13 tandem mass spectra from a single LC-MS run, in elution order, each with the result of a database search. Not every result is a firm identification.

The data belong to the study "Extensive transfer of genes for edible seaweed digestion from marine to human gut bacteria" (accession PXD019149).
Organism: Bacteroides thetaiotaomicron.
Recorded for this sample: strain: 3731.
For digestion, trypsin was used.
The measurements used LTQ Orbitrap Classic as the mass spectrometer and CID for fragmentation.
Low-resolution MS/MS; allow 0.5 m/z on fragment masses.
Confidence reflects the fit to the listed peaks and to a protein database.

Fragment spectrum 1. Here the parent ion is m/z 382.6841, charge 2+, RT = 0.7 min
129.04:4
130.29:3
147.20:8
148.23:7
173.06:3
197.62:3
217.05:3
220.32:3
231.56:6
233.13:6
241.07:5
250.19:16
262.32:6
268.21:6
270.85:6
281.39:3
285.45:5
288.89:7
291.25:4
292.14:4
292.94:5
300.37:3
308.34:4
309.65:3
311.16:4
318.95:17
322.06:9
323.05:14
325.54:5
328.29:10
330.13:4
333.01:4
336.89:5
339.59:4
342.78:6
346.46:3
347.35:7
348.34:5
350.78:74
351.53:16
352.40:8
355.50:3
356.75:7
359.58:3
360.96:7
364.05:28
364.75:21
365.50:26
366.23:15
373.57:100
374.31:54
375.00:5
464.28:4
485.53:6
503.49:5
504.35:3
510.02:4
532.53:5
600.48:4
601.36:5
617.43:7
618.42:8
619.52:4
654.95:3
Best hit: unidentified

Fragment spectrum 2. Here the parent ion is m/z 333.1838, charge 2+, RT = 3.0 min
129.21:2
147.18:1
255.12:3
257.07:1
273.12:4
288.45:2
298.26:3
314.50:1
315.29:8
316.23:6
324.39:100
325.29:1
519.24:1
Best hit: not identified

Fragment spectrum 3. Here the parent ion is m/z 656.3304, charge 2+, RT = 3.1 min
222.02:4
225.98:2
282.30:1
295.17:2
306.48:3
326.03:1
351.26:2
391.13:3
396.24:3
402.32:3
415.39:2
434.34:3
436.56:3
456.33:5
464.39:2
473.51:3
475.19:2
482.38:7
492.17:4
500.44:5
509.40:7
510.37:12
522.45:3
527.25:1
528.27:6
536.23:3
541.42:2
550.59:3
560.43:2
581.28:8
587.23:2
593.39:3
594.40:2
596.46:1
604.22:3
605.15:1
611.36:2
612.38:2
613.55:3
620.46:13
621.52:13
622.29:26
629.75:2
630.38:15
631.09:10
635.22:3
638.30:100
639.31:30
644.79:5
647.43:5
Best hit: no confident match

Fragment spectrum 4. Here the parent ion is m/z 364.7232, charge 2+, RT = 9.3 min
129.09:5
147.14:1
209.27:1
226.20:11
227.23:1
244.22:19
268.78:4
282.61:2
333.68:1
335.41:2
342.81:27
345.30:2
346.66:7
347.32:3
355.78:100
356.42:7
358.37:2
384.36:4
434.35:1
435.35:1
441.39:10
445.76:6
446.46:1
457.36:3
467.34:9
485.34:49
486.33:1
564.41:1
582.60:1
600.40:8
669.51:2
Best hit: RAGVTPK
Estimated confidence: more likely than not
Other candidates: none in contention
Assignments:
  147.14 y1
  226.20 y2-H2O
  244.22 y2
  345.30 y3
  355.78 parent-H2O++
  384.36 b4
  457.36 a5
  467.34 b5-H2O
  485.34 b5
  486.33 b5 M+1

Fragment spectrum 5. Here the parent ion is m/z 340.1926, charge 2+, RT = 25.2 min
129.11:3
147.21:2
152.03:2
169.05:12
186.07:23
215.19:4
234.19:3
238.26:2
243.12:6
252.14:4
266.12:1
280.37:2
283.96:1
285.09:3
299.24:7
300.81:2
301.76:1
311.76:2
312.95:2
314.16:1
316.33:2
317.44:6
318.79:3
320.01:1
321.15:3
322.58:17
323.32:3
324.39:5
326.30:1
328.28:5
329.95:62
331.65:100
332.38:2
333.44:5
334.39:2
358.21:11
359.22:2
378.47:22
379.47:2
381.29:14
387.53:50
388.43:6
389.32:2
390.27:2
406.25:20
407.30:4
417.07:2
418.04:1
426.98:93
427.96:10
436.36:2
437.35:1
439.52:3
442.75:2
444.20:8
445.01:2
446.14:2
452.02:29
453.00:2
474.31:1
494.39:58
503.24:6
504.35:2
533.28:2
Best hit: GGALAYK
Estimated confidence: less likely
Other candidates: none in contention
Assignments:
  186.07 b3
  299.24 b4
  331.65 parent-H2O++
  381.29 y3
  494.39 y4
  533.28 b6

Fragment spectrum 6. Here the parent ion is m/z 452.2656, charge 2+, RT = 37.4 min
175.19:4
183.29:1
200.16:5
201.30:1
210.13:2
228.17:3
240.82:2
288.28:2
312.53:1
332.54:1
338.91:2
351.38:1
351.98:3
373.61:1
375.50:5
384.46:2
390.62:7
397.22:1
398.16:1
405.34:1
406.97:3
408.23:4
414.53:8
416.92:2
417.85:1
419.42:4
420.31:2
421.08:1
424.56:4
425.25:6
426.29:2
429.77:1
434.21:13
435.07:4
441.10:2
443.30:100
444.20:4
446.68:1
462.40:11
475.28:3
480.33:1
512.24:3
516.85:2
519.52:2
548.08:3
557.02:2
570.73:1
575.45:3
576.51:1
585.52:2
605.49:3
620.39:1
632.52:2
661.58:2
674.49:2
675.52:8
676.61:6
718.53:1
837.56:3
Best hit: QVTLSSLR
Estimated confidence: highly likely
Other candidates: none in contention
Assignments:
  175.19 y1
  200.16 a2
  210.13 b2-H2O
  228.17 b2
  288.28 y2
  375.50 y3
  425.25 b4-NH3
  426.29 b4-NH3 M+1
  443.30 parent-H2O++
  462.40 y4
  512.24 b5-NH3
  575.45 y5
  576.51 y5 M+1

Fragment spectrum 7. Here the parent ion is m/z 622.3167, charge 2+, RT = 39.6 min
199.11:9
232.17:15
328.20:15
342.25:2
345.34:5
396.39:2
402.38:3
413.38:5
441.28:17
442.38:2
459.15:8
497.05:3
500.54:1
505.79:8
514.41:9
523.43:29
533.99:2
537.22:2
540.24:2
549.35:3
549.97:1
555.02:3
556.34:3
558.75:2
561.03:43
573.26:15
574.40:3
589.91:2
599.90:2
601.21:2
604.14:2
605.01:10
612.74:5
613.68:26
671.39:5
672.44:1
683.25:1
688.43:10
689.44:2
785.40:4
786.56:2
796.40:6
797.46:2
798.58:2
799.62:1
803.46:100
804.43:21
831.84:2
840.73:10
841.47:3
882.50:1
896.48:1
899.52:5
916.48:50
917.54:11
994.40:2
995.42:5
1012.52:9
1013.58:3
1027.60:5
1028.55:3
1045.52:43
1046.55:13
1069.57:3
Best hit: unassigned

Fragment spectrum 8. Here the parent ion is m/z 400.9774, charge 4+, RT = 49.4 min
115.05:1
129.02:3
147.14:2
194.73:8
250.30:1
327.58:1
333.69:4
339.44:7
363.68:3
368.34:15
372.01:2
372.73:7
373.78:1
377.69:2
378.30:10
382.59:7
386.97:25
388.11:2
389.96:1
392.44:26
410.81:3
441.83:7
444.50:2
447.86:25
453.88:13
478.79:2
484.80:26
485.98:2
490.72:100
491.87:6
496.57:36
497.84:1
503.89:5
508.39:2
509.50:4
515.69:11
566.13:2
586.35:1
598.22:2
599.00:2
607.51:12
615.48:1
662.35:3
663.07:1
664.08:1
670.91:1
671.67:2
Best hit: not identified

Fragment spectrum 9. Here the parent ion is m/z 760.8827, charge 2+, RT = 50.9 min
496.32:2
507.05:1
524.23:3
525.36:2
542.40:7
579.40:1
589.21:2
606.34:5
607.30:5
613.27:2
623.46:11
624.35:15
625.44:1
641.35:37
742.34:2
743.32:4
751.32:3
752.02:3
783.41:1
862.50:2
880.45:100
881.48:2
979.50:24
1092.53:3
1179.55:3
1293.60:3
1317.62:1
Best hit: none found

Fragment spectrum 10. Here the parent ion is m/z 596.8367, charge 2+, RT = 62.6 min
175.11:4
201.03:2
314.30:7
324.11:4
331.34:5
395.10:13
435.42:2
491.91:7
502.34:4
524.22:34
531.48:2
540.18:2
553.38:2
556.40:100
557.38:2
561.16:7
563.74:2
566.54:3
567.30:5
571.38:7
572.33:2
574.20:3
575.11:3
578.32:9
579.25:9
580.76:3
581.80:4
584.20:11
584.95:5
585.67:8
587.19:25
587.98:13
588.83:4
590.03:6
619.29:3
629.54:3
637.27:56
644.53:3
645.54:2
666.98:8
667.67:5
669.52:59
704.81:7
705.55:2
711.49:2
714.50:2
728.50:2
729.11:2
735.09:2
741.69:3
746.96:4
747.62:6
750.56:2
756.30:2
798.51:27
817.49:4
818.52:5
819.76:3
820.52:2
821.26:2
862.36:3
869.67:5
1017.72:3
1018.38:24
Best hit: (pyro)-QVLAELPQGVR
Estimated confidence: almost certain
Other candidates: none in contention
Assignments:
  175.11 y1
  314.30 y3-NH3
  324.11 b3
  331.34 y3
  395.10 b4
  524.22 b5
  556.40 y5
  557.38 y5 M+1
  637.27 b6
  669.52 y6
  798.51 y7
  869.67 y8
  1018.38 b10

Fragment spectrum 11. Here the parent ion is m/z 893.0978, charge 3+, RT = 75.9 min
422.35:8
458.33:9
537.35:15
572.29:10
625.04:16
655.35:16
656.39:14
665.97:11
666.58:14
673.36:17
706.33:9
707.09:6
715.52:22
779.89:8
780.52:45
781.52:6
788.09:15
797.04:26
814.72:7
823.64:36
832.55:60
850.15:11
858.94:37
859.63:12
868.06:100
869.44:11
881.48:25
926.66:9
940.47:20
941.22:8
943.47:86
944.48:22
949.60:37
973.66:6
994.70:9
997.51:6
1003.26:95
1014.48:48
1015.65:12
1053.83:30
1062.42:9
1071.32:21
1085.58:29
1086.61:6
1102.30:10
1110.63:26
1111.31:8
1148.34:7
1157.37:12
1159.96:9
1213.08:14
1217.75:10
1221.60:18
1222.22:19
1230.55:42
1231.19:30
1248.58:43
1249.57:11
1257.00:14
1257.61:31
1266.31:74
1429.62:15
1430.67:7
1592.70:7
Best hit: GSVDVNTPGIYNLVYAAYNEDGFAK
Estimated confidence: almost certain
Other candidates: none in contention
Assignments:
  422.35 y4
  458.33 b5
  537.35 y5
  572.29 b6
  625.04 y11++
  655.35 b7-H2O
  673.36 b7
  715.52 b14++
  780.52 y7
  781.52 y7 M+1
  788.09 y14++ or b15-H2O++
  797.04 b15++
  823.64 b16-H2O++
  832.55 b16++
  858.94 b17-H2O++
  868.06 b17++
  869.44 y15++
  940.47 b10
  943.47 y8
  944.48 y8 M+1
  949.60 b18++
  1003.26 y18++
  1014.48 y9
  1015.65 y9 M+1
  1053.83 y19++
  1071.32 b20++
  1085.58 y10 or b11-H2O
  1110.63 y20++
  1148.34 b22-H2O++
  1157.37 b22++
  1159.96 y21++
  1217.75 y22++ or b12
  1221.60 b23-H2O++
  1230.55 b23++
  1248.58 y11
  1249.57 y11 M+1
  1266.31 b24++
  1429.62 b14
  1430.67 b14 M+1
  1592.70 b15

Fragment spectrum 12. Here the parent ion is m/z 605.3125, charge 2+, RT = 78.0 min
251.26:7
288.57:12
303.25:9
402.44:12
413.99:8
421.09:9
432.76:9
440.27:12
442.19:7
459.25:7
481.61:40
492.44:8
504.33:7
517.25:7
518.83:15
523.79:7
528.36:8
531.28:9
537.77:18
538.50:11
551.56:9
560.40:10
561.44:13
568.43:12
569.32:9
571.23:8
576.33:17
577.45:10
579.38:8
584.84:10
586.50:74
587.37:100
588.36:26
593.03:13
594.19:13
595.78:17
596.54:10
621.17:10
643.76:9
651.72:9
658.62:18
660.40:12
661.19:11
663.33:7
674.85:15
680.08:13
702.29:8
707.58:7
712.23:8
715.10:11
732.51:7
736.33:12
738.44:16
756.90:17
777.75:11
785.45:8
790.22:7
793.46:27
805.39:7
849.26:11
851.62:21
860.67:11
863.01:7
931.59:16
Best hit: unidentified

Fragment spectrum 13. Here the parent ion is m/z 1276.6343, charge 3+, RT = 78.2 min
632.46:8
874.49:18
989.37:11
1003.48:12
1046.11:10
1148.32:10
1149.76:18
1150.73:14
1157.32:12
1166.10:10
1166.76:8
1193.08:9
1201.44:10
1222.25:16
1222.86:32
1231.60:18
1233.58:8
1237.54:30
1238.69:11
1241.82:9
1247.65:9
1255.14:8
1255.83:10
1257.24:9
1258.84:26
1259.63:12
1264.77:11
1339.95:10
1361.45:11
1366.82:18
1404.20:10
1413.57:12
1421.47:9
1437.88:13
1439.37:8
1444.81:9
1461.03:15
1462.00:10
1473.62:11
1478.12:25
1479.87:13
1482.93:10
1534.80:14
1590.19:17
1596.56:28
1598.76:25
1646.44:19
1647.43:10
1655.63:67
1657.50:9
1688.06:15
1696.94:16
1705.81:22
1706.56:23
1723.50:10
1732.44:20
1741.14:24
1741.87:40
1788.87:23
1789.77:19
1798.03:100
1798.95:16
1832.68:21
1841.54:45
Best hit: ELFEETNAEHPFQFISGLGTTLESFENQITALSK
Estimated confidence: highly likely
Other candidates: none in contention
Assignments:
  632.46 y6
  874.49 y8
  1003.48 y9
  1166.10 b21-H2O++
  1193.08 y22++
  1222.86 b22-H2O++
  1231.60 b22++
  1237.54 y11
  1238.69 y11 M+1
  1339.95 b24++
  1366.82 y12
  1404.20 b25-H2O++
  1413.57 b25++
  1478.12 b26++
  1479.87 y13
  1534.80 b27++
  1598.76 b28++
  1646.44 b29-H2O++ or y30-H2O++
  1655.63 y30++ or b29++
  1696.94 b30-H2O++
  1705.81 b30++
  1732.44 b31-H2O++
  1741.14 b31++
  1788.87 b32-H2O++
  1798.03 b32++
  1832.68 b15 or b33-H2O++
  1841.54 b33++